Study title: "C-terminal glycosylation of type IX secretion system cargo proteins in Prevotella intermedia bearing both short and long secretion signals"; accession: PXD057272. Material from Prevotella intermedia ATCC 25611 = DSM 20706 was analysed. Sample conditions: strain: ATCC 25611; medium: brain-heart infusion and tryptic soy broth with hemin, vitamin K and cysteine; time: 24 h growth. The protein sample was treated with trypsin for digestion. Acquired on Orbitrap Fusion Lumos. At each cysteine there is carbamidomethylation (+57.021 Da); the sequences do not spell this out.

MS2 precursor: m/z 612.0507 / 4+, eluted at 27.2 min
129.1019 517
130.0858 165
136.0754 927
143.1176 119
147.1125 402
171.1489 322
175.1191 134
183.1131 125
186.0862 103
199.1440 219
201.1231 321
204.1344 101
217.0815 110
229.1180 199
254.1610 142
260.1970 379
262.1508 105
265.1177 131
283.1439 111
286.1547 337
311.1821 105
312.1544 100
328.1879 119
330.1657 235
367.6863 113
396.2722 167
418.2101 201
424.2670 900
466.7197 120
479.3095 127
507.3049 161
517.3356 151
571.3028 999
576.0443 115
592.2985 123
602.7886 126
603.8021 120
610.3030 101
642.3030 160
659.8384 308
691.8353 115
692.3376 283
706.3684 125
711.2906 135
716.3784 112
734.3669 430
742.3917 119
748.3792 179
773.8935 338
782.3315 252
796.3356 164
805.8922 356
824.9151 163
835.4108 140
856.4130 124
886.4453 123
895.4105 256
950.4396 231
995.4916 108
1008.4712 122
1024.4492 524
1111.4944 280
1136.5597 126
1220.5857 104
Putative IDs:
#1 RPGLM(+15.99)YTDLVMKDM(+31.99)NDKEIK, probability 0.80
#2 RPGLM(+15.99)YTDLVM(+31.99)KDMNDKEIK, probability 0.05
The doubt is over which residue is modified.
Measured neutral mass: 2444.174 Da
What each peak is for the first candidate: 129.10 is y_1-H2O+ | 130.09 is y_1-NH3+ | 136.08 is immonium Y | 147.11 is y_1+ | 201.12 is internal DL-CO | 217.08 is internal TD | 229.12 is internal DL | 254.16 is b_2+ | 260.20 is y_2+ | 265.12 is internal YT | 286.15 is b_5++ | 311.18 is b_3+ | 312.15 is internal TDL-H2O | 328.19 is internal DLV | 330.17 is internal TDL | 367.69 is b_6++ | 396.27 is a_4+ | 418.21 is b_7++ | 424.27 is b_4+ | 466.72 is b_8-H2O++ | 507.30 is b_5-CH4SO+ | 517.34 is y_4+ | 571.30 is b_5+ | 642.30 is y_10++ | 691.84 is y_11++ | 706.37 is a_6+ | 734.37 is b_6+ | 748.38 is y_12++ | 805.89 is y_13++ | 835.41 is b_7+ | 856.41 is y_14++ | 886.45 is b_8-CH4SO+ | 950.44 is b_8+